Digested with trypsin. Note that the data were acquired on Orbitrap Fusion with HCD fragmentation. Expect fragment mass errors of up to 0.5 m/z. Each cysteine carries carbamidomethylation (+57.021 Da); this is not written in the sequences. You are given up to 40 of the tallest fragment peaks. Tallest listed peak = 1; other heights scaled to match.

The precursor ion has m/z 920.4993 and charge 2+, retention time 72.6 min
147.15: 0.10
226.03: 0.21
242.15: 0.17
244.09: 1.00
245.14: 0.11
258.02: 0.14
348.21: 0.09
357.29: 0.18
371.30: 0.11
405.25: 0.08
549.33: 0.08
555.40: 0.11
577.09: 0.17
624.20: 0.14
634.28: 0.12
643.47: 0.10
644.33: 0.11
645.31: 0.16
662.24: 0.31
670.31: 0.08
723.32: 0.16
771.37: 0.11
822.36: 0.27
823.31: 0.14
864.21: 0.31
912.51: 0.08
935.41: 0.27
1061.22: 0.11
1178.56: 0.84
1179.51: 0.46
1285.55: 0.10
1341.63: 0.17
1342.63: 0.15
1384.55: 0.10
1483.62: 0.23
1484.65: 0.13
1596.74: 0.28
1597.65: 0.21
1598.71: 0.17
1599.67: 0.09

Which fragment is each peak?
147.15 y1; 244.09 y2; 357.29 y3; 555.40 y5; 670.31 y6; 771.37 y7; 1178.56 y10; 1341.63 y11; 1598.71 y13; 864.21 y14²⁺; 242.15 b2; 371.30 b3; 662.24 b5; 1285.55 b10; 643.47 b10²⁺; 1384.55 b11; 1483.62 b12; 1596.74 b13; 226.03 y2-H2O; 644.33 b5-H2O; 645.31 b5-NH3; 634.28 a5; 1179.51 y10+i; 1342.63 y11+i; 1484.65 b12+i; 1597.65 b13+i; 1599.67 y13+i

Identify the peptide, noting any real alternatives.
{"LKEQYPFYTDVVIPK": "99%"}

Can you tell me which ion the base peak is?
m/z 244.09: y2, the last 2 residues (PK), charge 1+.

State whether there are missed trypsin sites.
It contains 1, located after K2.

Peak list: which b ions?
b2, b3, b5, b10, b11, b12 and b13.